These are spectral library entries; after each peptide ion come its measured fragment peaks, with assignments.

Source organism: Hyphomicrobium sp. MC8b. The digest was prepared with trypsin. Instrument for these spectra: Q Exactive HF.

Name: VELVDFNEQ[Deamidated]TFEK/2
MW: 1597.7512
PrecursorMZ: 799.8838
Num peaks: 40
120.081 15 imm. F
129.102 11 y_1-H2O
130.086 2 y_1-NH3
136.076 8
147.113 5 y_1
175.120 4
183.113 4
185.165 18 int LV-CO
201.123 48 a_2
212.273 3
212.295 2
213.160 6 int LV
215.139 6 int EL-CO
229.118 100 b_2
235.108 4 int DF-CO
243.135 5 int EL
244.093 7 int NE
249.124 4 int TF
258.144 7 y_2-H2O
262.120 3 int FN
263.103 2 int DF
276.155 5 y_2
328.187 4 int LVD
342.202 23 b_3
373.136 4 int NEQ[Deamidated]
377.145 2 int DFN
423.224 10 y_3
506.190 5 int DFNE
524.274 12 y_4
653.319 8 y_5
699.452 4
764.345 2 y_6-H2O
782.356 6 y_6
879.369 2 y_7-NH3
896.397 8 y_7
1043.465 11 y_8
1158.498 21 y_9
1257.557 9 y_10
1370.633 4 y_11
1371.664 4
Match probability: 99%

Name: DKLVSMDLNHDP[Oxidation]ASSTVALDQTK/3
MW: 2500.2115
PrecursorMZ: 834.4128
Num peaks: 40
175.119 15
209.092 33
213.087 26
216.098 14
219.112 15
226.118 69 b_2-H2O
244.129 42 b_2
248.160 21 y_2
253.092 21 int HD
270.181 21
329.220 14 a_3
339.202 54 b_3-H2O
340.186 15 b_3-NH3
357.213 47 b_3
358.210 23 y_3-H2O
359.191 20 y_3-NH3
367.137 17 int NHD
376.217 17 y_3
456.280 20 b_4
491.245 32 y_4
527.293 63
604.330 23 y_5
675.366 49 y_6
774.440 13 y_7
813.319 36
866.473 60
902.464 27 b_8
912.386 29
962.523 13 y_9
1015.547 15
1025.468 18
1029.532 30
1049.563 16
1161.559 19
1178.626 18
1179.610 14
1233.629 100 y_12
1241.614 42
1324.615 16
1348.652 20 y_13
Match probability: 98%